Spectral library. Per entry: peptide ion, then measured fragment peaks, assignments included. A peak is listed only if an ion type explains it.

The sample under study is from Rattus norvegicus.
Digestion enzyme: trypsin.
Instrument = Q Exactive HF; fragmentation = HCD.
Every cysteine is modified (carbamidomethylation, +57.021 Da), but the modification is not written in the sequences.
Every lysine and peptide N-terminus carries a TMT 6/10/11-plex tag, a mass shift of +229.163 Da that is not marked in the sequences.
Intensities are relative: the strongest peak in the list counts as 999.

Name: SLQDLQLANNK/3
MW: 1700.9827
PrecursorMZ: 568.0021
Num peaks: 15
101.0715 220 imm(Q)
230.1708 962 tag ion
317.2011 50 b1
376.2762 465 y1
430.2875 116 b2
490.3108 220 y2
530.3454 82 a3
587.3335 74 y3-NH3
604.3632 381 y3
658.3755 102 y4-NH3
673.3745 999 b4
675.3984 310 y4
786.4597 255 b5
788.4789 154 y5
914.5115 321 b6
Probability: 0.99

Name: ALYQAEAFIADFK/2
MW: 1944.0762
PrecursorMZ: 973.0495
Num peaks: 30
120.0810 74 imm(F)
230.1707 520 tag ion
273.2130 107 a1
301.2091 359 b1
376.2765 384 y1
386.2984 61 a2
414.2922 420 b2
523.3452 999 y2
549.3558 112 a3
577.3561 280 b3
638.3755 213 y3
677.4224 119 a4
705.4145 329 b4
709.4097 207 y4
776.4570 177 b5
822.4976 107 y5
905.4910 245 b6
964.5394 170 prec-NH3²⁺
969.5651 182 y6
976.5317 220 b7
1040.5975 219 y7
1123.5975 203 b8
1169.6483 105 y8
1236.6996 104 b9
1240.6775 256 y9
1307.7151 120 b10
1368.7352 135 y10
1422.7286 269 b11
1531.8121 104 y11
1644.9119 66 y12
Probability: 0.99

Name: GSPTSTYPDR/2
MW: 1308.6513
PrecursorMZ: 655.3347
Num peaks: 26
112.0870 83 imm(R-NH3)
136.0759 182 imm(Y)
157.1081 41 y1-H2O
158.0923 68 y1-NH3
175.1192 999 y1
230.1707 377 tag ion
273.1195 61 y2-NH3
287.1915 108 b1
346.2279 129 a2
370.1714 364 y3-NH3
374.2234 189 b2
387.1977 94 y3
572.3263 54 b4
641.3462 59 b5-H2O
646.3309 143 prec-H2O²⁺
659.3580 90 b5
732.4109 64 a6
738.3409 50 y6
742.3975 83 b6-H2O
760.4032 234 b6
895.4703 61 a7
896.4702 64 a7 M+1
923.4709 248 b7
936.4423 169 y8
1023.4678 59 y9
1135.5480 310 b9
Probability: 0.99

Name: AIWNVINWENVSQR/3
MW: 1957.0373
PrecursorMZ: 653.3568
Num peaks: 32
102.0556 87 imm(E)
159.0919 327 imm(W)
175.1191 118 y1
228.1340 36 internal IN
230.1699 64 tag ion
273.1356 79 internal WN-CO
286.1519 23 y2-NH3
301.1306 97 internal WN
301.2069 70 b1
303.1780 33 y2
372.2022 22 y3-H2O
373.1878 44 y3-NH3
386.2966 34 a2
390.2092 189 y3
414.2927 344 b2
430.1752 62 internal NWE
489.2735 32 y4
600.3718 171 b3
603.3206 309 y5
647.6765 39 prec-NH3³⁺
714.4163 999 b4
732.3664 340 y6
785.4839 81 a5
813.4837 534 b5
918.4465 224 y7
926.5682 143 b6
1014.4702 39 y8-H2O
1015.4705 131 y8-NH3
1032.4886 532 y8
1040.6163 109 b7
1128.5474 50 y9-NH3
1145.5736 98 y9
Probability: 0.99

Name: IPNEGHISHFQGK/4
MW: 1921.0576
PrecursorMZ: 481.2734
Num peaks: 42
101.0715 117 imm(Q)
102.0555 270 imm(E)
110.0717 999 imm(H)
120.0811 862 imm(F)
167.0926 41 internal GH-CO
195.0892 64 internal GH
197.1032 55 internal SH-CO
212.1030 53 internal PN
225.0988 80 internal SH
230.1704 373 tag ion
276.1342 56 internal FQ
315.2607 107 a1
320.1718 38 internal HIS-H2O
338.1851 46 internal HIS
343.2547 519 b1
346.2015 49 y4-NH3²⁺
372.1674 42 internal SHF
376.2762 470 y1
423.2483 45 y5²⁺
433.2982 749 y2
439.2413 210 b6²⁺
466.7645 93 y6²⁺
477.0157 37 prec-NH3⁴⁺
495.7843 73 b7²⁺
523.3017 102 y7²⁺
530.2878 92 b8-H2O²⁺
539.2979 138 b8²⁺
544.3312 226 y3-NH3
554.3516 221 b3
561.3570 351 y3
591.8353 60 y8²⁺
598.8217 76 b9-H2O²⁺
599.3204 77 b9-NH3²⁺
607.8307 85 b9²⁺
620.3464 68 y9²⁺
683.3937 74 b4
708.4228 127 y4
740.4130 199 b5
877.4683 41 b6
932.5178 71 y6
990.5582 40 b7
1077.5933 38 b8
Probability: 0.99

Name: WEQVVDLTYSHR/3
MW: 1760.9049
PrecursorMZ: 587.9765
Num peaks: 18
101.0716 338 imm(Q)
102.0556 262 imm(E)
110.0718 928 imm(H)
136.0760 342 imm(Y)
159.0905 105 imm(W)
175.1178 307 y1
230.1707 876 tag ion
399.2108 180 y3
545.2944 356 b2
562.2670 303 y4
663.3209 416 y5
673.3512 999 b3
772.4216 687 b4
776.4014 277 y6
873.4106 93 y7-H2O
891.4349 531 y7
986.5156 218 b6
990.5111 208 y8
Probability: 0.99